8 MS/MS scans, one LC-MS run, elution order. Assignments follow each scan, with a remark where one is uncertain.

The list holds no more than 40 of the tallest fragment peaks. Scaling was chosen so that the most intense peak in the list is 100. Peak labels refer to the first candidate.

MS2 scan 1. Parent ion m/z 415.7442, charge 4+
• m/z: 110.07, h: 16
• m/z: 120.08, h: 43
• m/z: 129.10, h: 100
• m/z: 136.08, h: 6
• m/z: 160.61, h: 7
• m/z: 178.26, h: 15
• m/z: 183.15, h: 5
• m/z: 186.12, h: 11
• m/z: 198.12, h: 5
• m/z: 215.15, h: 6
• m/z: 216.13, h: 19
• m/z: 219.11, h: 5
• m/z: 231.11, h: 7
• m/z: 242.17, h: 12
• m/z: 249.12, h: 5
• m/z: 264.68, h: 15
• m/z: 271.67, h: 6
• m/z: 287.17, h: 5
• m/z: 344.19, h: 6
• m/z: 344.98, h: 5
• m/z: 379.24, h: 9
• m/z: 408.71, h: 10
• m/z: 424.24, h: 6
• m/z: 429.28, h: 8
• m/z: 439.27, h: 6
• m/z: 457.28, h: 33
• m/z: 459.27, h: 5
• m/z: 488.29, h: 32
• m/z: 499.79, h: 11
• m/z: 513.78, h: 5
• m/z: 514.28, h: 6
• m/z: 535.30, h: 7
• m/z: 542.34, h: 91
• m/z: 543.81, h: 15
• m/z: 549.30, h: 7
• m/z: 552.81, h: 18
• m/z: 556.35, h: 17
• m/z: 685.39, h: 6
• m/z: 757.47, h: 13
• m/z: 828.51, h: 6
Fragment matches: 542.34 [y5] | 271.67 [y5(2+)] | 757.47 [y7 +SK] | 379.24 [y7(2+)] | 828.51 [y8 +A] | 488.29 [y9(2+) +F] | 552.81 [y10(2+) +E] | 287.17 [b3 +TGK] | 344.19 [b4 +G] | 457.28 [b5 +I] | 556.35 [b6 +V] | 685.39 [b7 +E] | 129.10 [y1-18] | 543.81 [y10-18(2+)] | 439.27 [b5-18] | 429.28 [a5] | 186.12 [internal-GK] | 198.12 [internal-SK-18] | 216.13 [internal-SK] | 219.11 [internal-FA] | 120.08 [imm F]
Top candidate: TGKGIVEFASKPAARK - 0.99
Theoretical neutral mass: 1658.9468 Da
Precursor mass error: +0.5 ppm
Explained intensity: 74%
Species: Homo sapiens

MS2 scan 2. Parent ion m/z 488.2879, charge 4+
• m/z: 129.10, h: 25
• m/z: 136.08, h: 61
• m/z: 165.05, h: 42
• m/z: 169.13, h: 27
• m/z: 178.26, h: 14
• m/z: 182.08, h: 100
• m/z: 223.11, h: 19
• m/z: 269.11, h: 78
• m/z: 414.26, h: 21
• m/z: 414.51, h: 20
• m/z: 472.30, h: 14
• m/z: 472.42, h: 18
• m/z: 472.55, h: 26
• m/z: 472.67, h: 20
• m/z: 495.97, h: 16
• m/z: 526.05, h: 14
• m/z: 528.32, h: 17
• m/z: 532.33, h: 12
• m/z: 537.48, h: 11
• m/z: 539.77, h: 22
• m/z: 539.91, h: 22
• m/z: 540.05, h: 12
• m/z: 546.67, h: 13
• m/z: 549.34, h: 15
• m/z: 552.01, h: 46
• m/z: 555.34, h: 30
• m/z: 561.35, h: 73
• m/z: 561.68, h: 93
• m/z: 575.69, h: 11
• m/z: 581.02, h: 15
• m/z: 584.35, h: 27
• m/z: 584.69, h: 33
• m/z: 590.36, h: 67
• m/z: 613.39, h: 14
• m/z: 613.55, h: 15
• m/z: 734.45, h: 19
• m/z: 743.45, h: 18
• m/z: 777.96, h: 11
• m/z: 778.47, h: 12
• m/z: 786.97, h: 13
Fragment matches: 182.08 [y1 +Y] | 269.11 [y2 +S] | 743.45 [b13(2+)] | 495.97 [b13(3+)] | 528.32 [b14(3+) +P] | 561.35 [b15(3+) +V] | 590.36 [b16(3+) +S] | 734.45 [b13-18(2+)] | 136.08 [imm Y] | 561.68 [b15(3+) isotope]
Top candidate: PRGFLVKRSKKSTPVSY - 0.90
Theoretical neutral mass: 1949.1211 Da
Precursor mass error: +0.7 ppm
Explained intensity: 48%
Species: Homo sapiens

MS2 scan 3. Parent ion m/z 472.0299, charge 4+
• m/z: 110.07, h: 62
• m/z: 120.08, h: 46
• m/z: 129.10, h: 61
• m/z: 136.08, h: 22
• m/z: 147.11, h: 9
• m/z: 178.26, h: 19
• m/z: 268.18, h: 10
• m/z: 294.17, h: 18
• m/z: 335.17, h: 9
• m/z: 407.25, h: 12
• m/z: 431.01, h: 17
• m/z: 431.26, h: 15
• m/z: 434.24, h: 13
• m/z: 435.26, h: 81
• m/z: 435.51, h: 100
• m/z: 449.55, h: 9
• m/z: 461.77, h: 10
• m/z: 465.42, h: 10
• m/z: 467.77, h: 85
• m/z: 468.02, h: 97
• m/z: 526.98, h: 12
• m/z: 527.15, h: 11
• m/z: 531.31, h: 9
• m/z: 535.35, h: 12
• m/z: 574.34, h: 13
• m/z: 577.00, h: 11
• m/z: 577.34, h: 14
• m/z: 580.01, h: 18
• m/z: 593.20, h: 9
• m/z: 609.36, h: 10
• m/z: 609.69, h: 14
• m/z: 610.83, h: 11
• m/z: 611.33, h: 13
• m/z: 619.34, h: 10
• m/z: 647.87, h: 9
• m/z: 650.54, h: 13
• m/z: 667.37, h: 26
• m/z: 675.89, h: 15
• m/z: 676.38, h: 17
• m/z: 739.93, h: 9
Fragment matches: 619.34 [y9(2+)] | 675.89 [y10(2+) +I] | 739.93 [y11(2+) +K] | 531.31 [y12(3+) +L] | 577.00 [y13(3+) +H] | 294.17 [b2 +RH] | 407.25 [b3 +L] | 535.35 [b4 +K] | 268.18 [b4(2+)] | 610.83 [y9-17(2+)] | 667.37 [y10-17(2+)] | 467.77 [parent-17(4+)] | 110.07 [imm H] | 120.08 [imm F] | 136.08 [imm Y] | 468.02 [parent-17(4+) isotope] | 577.34 [y13(3+) isotope] | 611.33 [y9-17(2+) isotope] | 676.38 [y10(2+) isotope]
Top candidate: RHLKIVYRRFRHGF - 0.90
Theoretical neutral mass: 1884.0860 Da
Precursor mass error: +2.4 ppm
Explained intensity: 52%
Species: Homo sapiens

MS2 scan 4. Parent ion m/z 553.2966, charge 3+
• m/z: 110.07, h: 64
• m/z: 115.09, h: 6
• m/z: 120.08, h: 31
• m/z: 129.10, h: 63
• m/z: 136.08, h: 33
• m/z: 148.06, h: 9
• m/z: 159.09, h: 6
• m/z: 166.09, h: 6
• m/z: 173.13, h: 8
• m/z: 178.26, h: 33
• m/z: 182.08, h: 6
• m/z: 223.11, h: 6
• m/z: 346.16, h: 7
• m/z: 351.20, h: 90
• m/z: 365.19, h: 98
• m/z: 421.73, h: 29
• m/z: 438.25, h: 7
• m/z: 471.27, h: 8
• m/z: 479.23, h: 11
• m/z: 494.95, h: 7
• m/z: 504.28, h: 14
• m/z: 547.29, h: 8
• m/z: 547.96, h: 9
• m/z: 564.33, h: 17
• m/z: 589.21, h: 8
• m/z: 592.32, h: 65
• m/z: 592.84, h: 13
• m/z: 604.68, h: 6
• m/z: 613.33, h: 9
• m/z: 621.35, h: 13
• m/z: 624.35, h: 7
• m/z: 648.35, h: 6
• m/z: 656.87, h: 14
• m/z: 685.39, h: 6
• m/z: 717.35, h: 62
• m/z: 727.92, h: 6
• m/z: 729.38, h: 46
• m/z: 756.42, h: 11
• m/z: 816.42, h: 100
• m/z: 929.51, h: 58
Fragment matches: 148.06 [y1 +E] | 346.16 [y3 +PT] | 717.35 [y6 +SRQ] | 816.42 [y7 +V] | 929.51 [y8 +L] | 365.19 [b3 +[Gln->pyro-Glu]-QPR] | 479.23 [b4 +N] | 592.32 [b5 +L] | 729.38 [b6 +H] | 421.73 [b7(2+) +L] | 471.27 [b8(2+) +V] | 592.84 [b10(2+) +SR] | 656.87 [b11(2+) +Q] | 648.35 [b11-17(2+)] | 564.33 [a5] | 547.29 [parent-18(3+)] | 110.07 [imm H]
Top candidate: [Gln->pyro-Glu]-QPRNLHLVSRQPTE - 0.99
Theoretical neutral mass: 1656.8696 Da
Precursor mass error: -1.0 ppm
Explained intensity: 61%
Species: Homo sapiens

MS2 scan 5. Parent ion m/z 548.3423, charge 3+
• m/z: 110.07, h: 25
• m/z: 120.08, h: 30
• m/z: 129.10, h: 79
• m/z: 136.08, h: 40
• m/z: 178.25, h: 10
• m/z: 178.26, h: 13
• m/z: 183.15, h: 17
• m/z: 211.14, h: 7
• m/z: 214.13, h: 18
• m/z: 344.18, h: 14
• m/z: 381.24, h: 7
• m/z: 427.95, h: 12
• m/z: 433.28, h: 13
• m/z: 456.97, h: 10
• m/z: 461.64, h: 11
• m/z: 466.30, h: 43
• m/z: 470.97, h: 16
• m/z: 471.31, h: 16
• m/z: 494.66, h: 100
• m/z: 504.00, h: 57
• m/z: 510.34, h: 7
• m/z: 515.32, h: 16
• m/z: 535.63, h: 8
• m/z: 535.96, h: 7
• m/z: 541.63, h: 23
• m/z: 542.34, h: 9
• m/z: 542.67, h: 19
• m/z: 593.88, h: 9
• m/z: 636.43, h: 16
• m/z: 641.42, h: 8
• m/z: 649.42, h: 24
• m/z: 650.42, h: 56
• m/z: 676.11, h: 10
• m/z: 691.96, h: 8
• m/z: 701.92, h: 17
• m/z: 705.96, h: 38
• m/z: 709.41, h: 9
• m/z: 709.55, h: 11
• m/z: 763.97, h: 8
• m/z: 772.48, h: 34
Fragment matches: 344.18 [y3 +PID] | 772.48 [y13(2+)] | 515.32 [y13(3+)] | 593.88 [b10(2+)] | 650.42 [b11(2+) +L] | 763.97 [y13-17(2+)] | 641.42 [b11-18(2+)] | 542.34 [parent-18(3+)] | 542.67 [parent-17(3+)] | 110.07 [imm H]
Top candidate: VPSRVIHIRKLPID - 0.60

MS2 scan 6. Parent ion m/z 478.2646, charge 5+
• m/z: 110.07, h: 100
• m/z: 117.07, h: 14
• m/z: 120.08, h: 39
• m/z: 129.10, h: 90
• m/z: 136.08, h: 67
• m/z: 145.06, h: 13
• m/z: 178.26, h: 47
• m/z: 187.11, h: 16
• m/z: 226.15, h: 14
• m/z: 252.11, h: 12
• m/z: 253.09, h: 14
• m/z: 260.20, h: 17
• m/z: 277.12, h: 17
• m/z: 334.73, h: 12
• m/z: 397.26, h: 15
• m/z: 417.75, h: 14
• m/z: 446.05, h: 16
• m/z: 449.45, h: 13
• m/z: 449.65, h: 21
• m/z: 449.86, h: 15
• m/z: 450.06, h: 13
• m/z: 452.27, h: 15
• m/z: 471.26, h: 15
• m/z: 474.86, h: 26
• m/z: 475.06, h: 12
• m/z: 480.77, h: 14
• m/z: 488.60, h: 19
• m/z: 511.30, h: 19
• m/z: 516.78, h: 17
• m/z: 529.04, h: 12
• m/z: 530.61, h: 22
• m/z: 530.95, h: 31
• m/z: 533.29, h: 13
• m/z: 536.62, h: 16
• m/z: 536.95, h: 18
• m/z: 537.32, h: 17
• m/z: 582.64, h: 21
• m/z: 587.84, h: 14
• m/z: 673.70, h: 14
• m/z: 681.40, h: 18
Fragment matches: 260.20 [y2 +KL] | 397.26 [y3 +H] | 511.30 [y4 +N] | 681.40 [y6 +GL] | 516.78 [y9(2+) +HDV] | 449.45 [y20(5+)] | 145.06 [b2 +GS] | 536.62 [b15(3+)] | 480.77 [b10-18(2+)] | 537.32 [b11-18(2+)] | 587.84 [b12-18(2+)] | 117.07 [a2] | 474.86 [parent-17(5+)] | 226.15 [internal-PK] | 252.11 [internal-NH] | 253.09 [internal-HD] | 110.07 [imm H] | 136.08 [imm Y] | 449.65 [y20(5+) isotope] | 449.86 [y20(5+) 2nd isotope] | 450.06 [y20(5+) 3rd isotope] | 475.06 [parent-17(5+) isotope] | 536.95 [b15(3+) isotope]
Top candidate: GSPKGNRPAILTYHDVGLNHKL - 0.90
Theoretical neutral mass: 2386.2870 Da
Precursor mass error: -0.1 ppm
Explained intensity: 55%
Species: Homo sapiens

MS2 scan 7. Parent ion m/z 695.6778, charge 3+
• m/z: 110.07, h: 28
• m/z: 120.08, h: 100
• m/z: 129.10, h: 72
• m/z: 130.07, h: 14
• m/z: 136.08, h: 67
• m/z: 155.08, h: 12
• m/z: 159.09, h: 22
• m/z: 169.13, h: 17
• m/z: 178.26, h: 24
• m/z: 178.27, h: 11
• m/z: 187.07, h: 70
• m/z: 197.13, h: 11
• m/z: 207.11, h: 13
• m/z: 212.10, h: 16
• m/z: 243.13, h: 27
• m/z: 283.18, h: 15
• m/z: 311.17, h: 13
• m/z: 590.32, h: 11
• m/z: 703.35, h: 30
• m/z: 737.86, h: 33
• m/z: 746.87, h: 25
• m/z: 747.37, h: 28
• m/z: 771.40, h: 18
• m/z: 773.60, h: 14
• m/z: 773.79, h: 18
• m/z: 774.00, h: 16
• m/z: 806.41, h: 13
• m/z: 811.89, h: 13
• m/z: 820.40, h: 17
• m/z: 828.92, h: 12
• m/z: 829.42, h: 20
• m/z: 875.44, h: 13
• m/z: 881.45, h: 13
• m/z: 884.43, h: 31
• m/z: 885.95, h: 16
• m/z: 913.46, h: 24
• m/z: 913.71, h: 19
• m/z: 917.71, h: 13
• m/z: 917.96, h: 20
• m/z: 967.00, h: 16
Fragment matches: 881.45 [y15(2+)] | 703.35 [b12(2+)] | 746.87 [b13(2+) +S] | 820.40 [b14(2+) +F] | 884.43 [b15(2+) +Q] | 187.07 [y2-18] | 875.44 [b8-17] | 737.86 [b13-18(2+)] | 811.89 [b14-17(2+)] | 283.18 [internal-PKG] | 120.08 [imm F] | 159.09 [imm W] | 747.37 [b13(2+) isotope]
Top candidate: [Gln->pyro-Glu]-QDPKGNRIAQWQSFQLEG - 0.90
Theoretical neutral mass: 2084.0076 Da
Precursor mass error: +1.9 ppm
Explained intensity: 42%
Species: Homo sapiens

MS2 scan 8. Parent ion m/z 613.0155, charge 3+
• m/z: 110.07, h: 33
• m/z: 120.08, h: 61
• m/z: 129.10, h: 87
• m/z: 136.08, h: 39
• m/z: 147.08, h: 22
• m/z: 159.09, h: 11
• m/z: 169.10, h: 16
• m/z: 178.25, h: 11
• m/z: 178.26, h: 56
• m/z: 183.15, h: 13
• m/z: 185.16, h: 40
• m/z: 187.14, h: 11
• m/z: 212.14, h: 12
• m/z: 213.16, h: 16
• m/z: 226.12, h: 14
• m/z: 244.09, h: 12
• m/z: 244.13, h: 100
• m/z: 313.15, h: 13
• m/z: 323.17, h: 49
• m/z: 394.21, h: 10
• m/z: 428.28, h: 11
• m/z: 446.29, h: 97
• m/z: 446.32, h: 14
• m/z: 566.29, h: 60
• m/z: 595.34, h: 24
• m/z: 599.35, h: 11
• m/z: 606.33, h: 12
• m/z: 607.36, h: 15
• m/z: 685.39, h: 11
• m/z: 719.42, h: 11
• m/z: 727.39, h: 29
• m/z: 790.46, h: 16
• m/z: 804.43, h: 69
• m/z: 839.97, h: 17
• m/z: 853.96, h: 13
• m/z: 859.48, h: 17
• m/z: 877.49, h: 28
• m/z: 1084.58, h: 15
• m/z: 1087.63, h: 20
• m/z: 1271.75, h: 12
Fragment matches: 147.08 [y1 +Q] | 244.13 [y2 +P] | 566.29 [y5 +PPQ] | 606.33 [b6] | 719.42 [b7 +L] | 790.46 [b8 +A] | 877.49 [b9 +S] | 1087.63 [b11 +PL] | 1271.75 [b13 +LA] | 226.12 [y2-18] | 859.48 [b9-18] | 323.17 [internal-PPQ] | 394.21 [internal-APPQ] | 110.07 [imm H]
Top candidate: NGIIHALASPLLAPPQPQ - 0.90
Theoretical neutral mass: 1836.0258 Da
Precursor mass error: -0.6 ppm
Explained intensity: 36%
Species: Homo sapiens

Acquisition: The sample was taken from Homo sapiens. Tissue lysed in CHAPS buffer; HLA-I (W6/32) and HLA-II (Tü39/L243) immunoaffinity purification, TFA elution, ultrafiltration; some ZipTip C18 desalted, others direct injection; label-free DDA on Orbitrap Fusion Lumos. No protease step here; the peptides were measured undigested. MS instrument: Orbitrap Fusion Lumos | fragmentation: HCD.